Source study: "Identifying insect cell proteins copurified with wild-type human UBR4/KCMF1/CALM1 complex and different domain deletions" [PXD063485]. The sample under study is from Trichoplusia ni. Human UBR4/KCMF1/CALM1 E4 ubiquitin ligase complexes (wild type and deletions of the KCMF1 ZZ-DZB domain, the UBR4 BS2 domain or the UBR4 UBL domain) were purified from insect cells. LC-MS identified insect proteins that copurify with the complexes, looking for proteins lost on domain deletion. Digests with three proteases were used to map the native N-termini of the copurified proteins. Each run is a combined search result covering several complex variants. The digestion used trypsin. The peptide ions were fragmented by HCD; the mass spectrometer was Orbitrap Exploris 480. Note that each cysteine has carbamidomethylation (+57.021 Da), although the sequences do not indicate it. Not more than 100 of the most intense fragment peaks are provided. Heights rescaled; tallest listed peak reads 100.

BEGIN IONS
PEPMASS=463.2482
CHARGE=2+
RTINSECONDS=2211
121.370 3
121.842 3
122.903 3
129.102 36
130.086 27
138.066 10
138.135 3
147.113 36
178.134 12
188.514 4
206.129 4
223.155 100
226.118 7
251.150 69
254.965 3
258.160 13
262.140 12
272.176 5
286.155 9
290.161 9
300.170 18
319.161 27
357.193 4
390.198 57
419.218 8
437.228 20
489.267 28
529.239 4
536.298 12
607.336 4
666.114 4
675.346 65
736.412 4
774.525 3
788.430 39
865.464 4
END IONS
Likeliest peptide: HLWVAGDK (99%)
Mods: none | Elemental formula: C43H64N12O11 | Mass error: +0.1 ppm | Explained intensity: 88% | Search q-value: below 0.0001 | Protein: Serine/threonine-protein kinase TOR (LOC113507625, A0A7E5X1F0) | Measured neutral mass: 924.482 Da | Residues the ladder does not order: none
Marked peaks:
223.155 a2
251.150 b2
675.346 y6
390.198 y4
788.430 y7
147.113 y1
129.102 y1-H2O
489.267 y5
130.086 y1-NH3
319.161 y3
437.228 b3
300.170 LW internal
258.160 WV-CO internal
536.298 b4
262.140 y2
286.155 WV internal
419.218 b3-H2O
272.176 LW-CO internal
357.193 WVA internal
607.336 b5